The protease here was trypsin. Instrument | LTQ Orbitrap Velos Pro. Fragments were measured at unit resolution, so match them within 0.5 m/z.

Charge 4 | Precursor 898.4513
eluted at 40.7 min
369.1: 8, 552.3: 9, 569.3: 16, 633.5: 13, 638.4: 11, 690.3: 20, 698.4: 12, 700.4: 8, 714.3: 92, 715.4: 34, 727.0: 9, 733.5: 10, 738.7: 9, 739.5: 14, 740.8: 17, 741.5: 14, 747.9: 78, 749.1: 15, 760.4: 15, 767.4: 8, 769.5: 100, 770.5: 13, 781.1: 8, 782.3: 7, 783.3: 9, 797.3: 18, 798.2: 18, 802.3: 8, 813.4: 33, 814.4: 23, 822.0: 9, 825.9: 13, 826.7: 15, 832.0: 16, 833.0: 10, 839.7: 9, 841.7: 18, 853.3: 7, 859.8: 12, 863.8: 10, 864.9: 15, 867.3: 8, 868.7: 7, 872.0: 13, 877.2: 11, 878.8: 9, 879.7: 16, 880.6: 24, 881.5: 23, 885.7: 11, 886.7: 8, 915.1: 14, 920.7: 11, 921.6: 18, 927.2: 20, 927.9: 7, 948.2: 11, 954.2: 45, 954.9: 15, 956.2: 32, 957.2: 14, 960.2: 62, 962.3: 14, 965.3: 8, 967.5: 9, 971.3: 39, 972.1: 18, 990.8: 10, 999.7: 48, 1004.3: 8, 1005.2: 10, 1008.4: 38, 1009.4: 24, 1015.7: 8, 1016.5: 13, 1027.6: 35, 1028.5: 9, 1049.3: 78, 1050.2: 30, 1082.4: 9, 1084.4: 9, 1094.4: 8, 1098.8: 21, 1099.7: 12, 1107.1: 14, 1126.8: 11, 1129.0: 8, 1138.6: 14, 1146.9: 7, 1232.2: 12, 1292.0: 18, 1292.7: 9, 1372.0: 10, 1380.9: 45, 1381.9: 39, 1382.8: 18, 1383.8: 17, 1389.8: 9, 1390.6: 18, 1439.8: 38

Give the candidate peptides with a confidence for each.
QPQSQPM[+15.9949]PVEEQVVSIFLGTGGHLDSVPVEDVR
Confidence: 0.98

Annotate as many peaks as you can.
- y6, 714.3
- y11++, 633.5
- y16++, 825.9
- y18++, 956.2
- y19++, 999.7
- y20++, 1049.3
- y21++, 1098.8
- y28+++, 1008.4
- b5, 569.3
- b10, 1138.6
- b13++, 747.9
- b17++, 971.3
- b18++, 1027.6
- b23++, 1232.2
- y15++ or y22-H2O+++, 769.5
- y7 or b7, 813.4
- b26-H2O++ or y26-H2O++, 1380.9
- y26++ or b26++, 1389.8
- y6 isotope, 715.4

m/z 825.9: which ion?
The peak at m/z 825.9 is assigned to y16++, which represents the last 16 residues (LGTGGHLDSVPVEDVR), charge 2+.

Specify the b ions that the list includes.
b5, b10, b13, b17, b18 and b23.

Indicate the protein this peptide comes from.
ATP synthase subunit alpha (atpA, P9WPU7), residues 433 to 465.

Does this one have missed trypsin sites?
None present.